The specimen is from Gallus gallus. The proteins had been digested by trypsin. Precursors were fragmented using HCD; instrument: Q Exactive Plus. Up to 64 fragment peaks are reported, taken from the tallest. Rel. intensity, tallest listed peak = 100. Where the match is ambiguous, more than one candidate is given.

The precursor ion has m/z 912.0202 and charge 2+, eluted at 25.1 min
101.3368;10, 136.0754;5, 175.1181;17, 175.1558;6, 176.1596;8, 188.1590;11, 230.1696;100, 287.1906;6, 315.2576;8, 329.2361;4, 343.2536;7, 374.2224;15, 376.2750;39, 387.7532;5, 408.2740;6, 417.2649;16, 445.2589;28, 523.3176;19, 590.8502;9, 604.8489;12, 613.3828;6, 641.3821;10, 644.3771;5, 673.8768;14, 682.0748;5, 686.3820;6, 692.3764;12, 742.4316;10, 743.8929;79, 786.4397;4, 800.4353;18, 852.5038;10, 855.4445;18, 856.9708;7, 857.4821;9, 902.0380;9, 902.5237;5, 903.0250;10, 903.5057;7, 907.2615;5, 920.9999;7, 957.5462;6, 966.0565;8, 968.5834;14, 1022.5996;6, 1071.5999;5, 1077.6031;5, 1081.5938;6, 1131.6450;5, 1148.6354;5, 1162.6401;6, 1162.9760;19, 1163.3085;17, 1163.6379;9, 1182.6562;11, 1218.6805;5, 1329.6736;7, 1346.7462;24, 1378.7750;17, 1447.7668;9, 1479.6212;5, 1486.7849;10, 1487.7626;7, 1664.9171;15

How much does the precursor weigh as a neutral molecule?
1822.026 Da, calculated as (m/z − 1.00728) × 2.

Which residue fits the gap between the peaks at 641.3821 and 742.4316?
The gap is 101.0495, which matches threonine (T), residue mass 101.0477.

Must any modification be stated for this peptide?
Yes, it carries a TMT 6/10/11-plex tag on the N-terminus and a TMT 6/10/11-plex tag on K13.

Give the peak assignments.
376.2750: y1
692.3764: y4
855.4445: y5
1081.5938: y7
1182.6562: y8
1378.7750: y10
287.1906: b1
374.2224: b2
445.2589: b3
641.3821: b5
742.4316: b6
968.5834: b8
1131.6450: b9
1218.6805: b10
1447.7668: b12
417.2649: a3
613.3828: a5
903.0250: precursor-18^2+
903.5057: precursor-17^2+
136.0754: imm. Y
230.1696: cleaved tag

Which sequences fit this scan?
(tmt)-GSAPVTLIYSNDK(tmt) [99%]

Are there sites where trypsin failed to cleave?
Zero.

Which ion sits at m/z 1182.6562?
At m/z 1182.6562: y8, corresponding to the last 8 residues (TLIYSNDK), charge 1+.